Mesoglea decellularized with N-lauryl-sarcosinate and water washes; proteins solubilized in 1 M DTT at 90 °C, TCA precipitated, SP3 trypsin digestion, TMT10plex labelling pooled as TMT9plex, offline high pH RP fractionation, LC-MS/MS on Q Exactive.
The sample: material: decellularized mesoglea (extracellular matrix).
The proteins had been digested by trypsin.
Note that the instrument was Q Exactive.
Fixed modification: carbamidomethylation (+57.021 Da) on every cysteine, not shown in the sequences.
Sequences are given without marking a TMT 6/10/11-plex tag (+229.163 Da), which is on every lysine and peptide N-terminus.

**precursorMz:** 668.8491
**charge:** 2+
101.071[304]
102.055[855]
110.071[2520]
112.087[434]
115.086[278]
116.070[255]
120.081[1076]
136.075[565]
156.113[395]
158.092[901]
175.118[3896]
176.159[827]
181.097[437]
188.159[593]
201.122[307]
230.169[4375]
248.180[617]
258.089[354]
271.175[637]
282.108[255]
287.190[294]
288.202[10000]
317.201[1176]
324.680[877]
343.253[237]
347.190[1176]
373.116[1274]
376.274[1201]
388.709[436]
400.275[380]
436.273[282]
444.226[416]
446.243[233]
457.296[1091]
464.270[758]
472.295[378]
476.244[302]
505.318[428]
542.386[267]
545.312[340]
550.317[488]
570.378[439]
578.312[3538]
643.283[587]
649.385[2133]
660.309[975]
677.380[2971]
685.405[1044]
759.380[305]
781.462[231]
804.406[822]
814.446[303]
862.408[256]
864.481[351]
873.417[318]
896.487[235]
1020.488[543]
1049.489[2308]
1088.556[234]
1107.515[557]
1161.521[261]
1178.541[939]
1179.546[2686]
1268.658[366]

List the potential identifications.
SFNVPCDLR
Conf.: 0.99
Competing matches: n/a

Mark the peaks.
immonium R-NH3	112.087
immonium F	120.081
y1-NH3	158.092
y1	175.118
whole tag	230.169
int. PC	258.089
y2-NH3	271.175
y2	288.202
b1	317.201
int. PCD	373.116
a2	436.273
b2	464.270
a3	550.317
b3	578.312
y5-NH3	643.283
a4	649.385
y5	660.309
b4	677.380
y6	759.380
y7	873.417
y8	1020.488
b7	1049.489

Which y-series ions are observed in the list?
y1, y2, y5, y6, y7 and y8.

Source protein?
PurE domain-containing protein (NEMVEDRAFT_v1g142804, A7T273), residues 287 to 295.